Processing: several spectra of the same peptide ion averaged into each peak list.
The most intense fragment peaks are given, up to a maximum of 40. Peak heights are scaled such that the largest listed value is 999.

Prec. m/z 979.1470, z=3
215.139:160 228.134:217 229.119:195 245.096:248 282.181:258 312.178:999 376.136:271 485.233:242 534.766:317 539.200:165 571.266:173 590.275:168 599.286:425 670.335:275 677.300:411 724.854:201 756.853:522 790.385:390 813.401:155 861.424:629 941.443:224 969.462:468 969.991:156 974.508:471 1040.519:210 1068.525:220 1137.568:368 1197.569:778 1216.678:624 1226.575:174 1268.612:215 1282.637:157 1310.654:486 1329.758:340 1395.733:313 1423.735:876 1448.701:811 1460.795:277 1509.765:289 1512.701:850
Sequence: DRPMAVNGQVEILPM[Oxidation]MYLALSYDHR
Reliability: more likely than not
Competing matches: DRPMAVNGQVEILPMM[Oxidation]YLALSYDHR, less likely
Source protein: Dihydrolipoyllysine-residue succinyltransferase component of 2-oxoglutarate dehydrogenase complex (sucB, P0AFG6) | Protein positions: 353-377 | Organism: Escherichia coli
Fragment matches (top candidate): int. QV at 228.134, int. VE at 229.119, int. PM[Oxidation] at 245.096, y2 at 312.178, int. PM[Oxidation]M at 376.136, b9^2 at 485.233, b10^2 at 534.766, int. PM[Oxidation]MY at 539.200, b5 at 571.266, y4 at 590.275, b11^2 at 599.286, b6 at 670.335, y5 at 677.300, y12-CH4SO^2 at 724.854, y12^2 at 756.853, y6 at 790.385, y13^2 at 813.401, y7 at 861.424, b9 at 969.462, y8 at 974.508, a10 at 1040.519, b10 at 1068.525, y9 at 1137.568, b11 at 1197.569, y10 at 1268.612, b12 at 1310.654, a13 at 1395.733, b13 at 1423.735, y12-CH4SO at 1448.701, y12 at 1512.701

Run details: The sample was sourced from Escherichia coli. Peptide fragmentation: HCD.